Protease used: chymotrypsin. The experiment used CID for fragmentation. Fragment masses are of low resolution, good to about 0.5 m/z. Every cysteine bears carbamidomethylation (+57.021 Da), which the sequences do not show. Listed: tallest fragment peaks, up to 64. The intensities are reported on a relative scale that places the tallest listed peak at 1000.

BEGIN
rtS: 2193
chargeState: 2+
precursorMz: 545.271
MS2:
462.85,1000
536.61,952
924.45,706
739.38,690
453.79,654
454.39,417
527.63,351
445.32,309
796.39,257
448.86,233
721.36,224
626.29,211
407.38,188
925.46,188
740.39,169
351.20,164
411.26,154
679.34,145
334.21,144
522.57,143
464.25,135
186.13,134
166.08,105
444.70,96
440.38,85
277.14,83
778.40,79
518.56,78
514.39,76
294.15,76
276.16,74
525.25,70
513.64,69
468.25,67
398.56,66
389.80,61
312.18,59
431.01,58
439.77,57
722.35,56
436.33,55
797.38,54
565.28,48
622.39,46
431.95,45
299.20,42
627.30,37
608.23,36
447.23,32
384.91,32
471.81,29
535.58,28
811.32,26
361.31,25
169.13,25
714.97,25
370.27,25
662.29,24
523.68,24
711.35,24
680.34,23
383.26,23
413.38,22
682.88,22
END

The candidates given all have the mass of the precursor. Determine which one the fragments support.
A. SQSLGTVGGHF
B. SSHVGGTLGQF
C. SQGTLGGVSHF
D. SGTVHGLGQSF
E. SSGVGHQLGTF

B.

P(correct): 99%
Assignments: 462.85 (b10²⁺), 536.61 (parent-H2O²⁺), 924.45 (b10), 739.38 (b8), 796.39 (b9), 721.36 (b8-H2O), 626.29 (b7), 925.46 (b10 iso1), 740.39 (b8 iso1), 351.20 (y3), 411.26 (b4), 679.34 (y7), 334.21 (y3-NH3), 464.25 (y4), 166.08 (y1), 277.14 (y2-NH3), 276.16 (y2-H2O), 525.25 (b6), 468.25 (b5), 312.18 (b3), 722.35 (b8-H2O iso1), 797.38 (b9 iso1), 565.28 (y5), 622.39 (y6), 627.30 (b7 iso1), 608.23 (b7-H2O), 447.23 (y4-NH3), 662.29 (y7-NH3), 711.35 (a8), 680.34 (y7 iso1), 383.26 (a4)